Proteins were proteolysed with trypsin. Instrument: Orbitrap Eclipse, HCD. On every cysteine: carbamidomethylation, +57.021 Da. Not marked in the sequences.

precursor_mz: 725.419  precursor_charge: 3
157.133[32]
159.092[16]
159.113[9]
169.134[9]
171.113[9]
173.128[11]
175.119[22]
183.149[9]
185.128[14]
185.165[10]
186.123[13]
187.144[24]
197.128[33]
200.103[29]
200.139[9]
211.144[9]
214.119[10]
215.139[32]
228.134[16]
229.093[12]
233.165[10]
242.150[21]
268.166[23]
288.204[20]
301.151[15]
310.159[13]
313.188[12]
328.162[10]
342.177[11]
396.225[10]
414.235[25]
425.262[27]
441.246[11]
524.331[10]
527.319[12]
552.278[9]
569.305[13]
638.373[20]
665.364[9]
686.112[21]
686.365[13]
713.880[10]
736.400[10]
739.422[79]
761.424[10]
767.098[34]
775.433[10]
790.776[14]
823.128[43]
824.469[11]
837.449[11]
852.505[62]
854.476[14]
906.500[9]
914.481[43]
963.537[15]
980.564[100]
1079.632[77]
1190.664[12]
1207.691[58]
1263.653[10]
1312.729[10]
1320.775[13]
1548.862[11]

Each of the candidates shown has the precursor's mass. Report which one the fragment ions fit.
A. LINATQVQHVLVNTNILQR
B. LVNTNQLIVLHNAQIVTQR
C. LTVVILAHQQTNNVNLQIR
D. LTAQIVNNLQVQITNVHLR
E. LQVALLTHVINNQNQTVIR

D. Match counts for b and y ions: 1 for A, 1 for B, 4 for C, 17 for D and 3 for E.

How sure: confident, 99%
Explained peaks: y1 (175.12), y2 (288.20), y3 (425.26), y4 (524.33), y5 (638.37), y6 (739.42), y7 (852.51), y8 (980.56), y9 (1079.63), y10 (1207.69), y11 (1320.78), y13 (1548.86), y14++ (824.47), b2 (215.14), b4 (414.24), b5 (527.32), b8 (854.48), y8-NH3 (963.54), y10-NH3 (1190.66), b2-H2O (197.13), b3-H2O (268.17), b4-H2O (396.23), b8-NH3 (837.45), a2 (187.14), VN-CO internal (186.12), AQ internal (200.10), NL-CO internal (200.14), VN internal (214.12), NL internal (228.13), NN internal (229.09), QI internal (242.15), TAQ internal (301.15), AQI internal (313.19), VNN internal (328.16), NNL internal (342.18), IVNN internal (441.25)